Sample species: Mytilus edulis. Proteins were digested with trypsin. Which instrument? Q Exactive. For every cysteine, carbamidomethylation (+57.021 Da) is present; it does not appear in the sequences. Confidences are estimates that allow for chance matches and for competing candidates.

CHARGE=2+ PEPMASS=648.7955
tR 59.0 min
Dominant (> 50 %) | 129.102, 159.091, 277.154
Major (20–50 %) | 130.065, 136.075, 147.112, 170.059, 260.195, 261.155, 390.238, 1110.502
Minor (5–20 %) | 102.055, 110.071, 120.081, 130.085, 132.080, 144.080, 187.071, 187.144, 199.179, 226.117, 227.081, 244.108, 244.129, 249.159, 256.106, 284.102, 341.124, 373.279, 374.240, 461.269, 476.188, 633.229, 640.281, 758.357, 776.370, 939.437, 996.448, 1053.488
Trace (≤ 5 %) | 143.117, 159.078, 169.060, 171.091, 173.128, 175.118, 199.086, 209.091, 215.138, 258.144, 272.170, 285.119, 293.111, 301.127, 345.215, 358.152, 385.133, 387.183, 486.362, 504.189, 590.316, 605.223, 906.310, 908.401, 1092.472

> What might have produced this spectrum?
WGGGYEGESLNK
Assignment confidence: 99%

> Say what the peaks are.
102.055 imm E, 129.102 y1-H2O, 130.085 y1-NH3, 136.075 imm Y, 147.112 y1, 159.091 imm W, 169.060 int EG-H2O, 187.071 int EG, 244.108 b2, 244.129 y2-NH3, 261.155 y2, 293.111 int YE, 301.127 b3, 358.152 b4, 374.240 y3, 387.183 int GESL, 461.269 y4, 590.316 y5, 640.281 prec-NH3++, 758.357 y7-H2O, 776.370 y7, 939.437 y8, 996.448 y9, 1053.488 y10, 1110.502 y11

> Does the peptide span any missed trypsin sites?
No missed cleavages.